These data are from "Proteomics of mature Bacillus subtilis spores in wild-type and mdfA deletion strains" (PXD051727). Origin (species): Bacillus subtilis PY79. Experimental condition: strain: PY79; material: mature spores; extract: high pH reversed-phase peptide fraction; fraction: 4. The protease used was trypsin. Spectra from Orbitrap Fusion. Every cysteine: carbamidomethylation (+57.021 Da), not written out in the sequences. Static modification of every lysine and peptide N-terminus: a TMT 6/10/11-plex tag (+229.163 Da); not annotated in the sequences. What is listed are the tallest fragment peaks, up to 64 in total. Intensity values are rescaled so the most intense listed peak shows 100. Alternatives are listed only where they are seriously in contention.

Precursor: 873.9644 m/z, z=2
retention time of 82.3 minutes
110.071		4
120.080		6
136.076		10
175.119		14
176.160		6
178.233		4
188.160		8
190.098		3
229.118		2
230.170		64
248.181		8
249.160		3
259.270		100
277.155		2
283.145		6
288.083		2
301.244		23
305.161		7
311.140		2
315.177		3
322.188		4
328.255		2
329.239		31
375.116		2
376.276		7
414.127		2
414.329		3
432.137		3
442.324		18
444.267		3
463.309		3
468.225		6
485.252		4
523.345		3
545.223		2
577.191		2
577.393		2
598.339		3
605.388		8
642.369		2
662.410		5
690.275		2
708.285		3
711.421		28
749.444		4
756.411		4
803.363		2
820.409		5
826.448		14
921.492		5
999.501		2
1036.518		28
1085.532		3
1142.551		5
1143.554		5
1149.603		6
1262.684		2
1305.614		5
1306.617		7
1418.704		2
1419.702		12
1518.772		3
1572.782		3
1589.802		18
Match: VLYGSGDDLIYFR
Conf.: 99%
Modifications: only the fixed ones; Molecular formula: C79[13C]4H124N17[15N]O23; Matched intensity: 61%; Backbone bonds with an ion: 11 of 12; Order taken from the database: G6-D7
Annotation: 175.119: y1, 322.188: y2, 485.252: y3, 598.339: y4, 711.421: y5, 826.448: y6, 1085.532: y9, 1142.551: y10, 1305.614: y11, 1418.704: y12, 329.239: b1, 442.324: b2, 605.388: b3, 662.410: b4, 749.444: b5, 921.492: b7, 1036.518: b8, 1149.603: b9, 1262.684: b10, 305.161: y2-NH3, 468.225: y3-NH3, 301.244: a1, 414.329: a2, 577.393: a3, 229.118: internal DL, 249.160: internal LY-CO, 277.155: internal LY, 283.145: internal YF-CO, 288.083: internal GDD, 311.140: internal YF, 375.116: internal SGDD, 120.080: imm F, 136.076: imm Y, 230.170: intact tag, 1143.554: y10 M+1, 1306.617: y11 M+1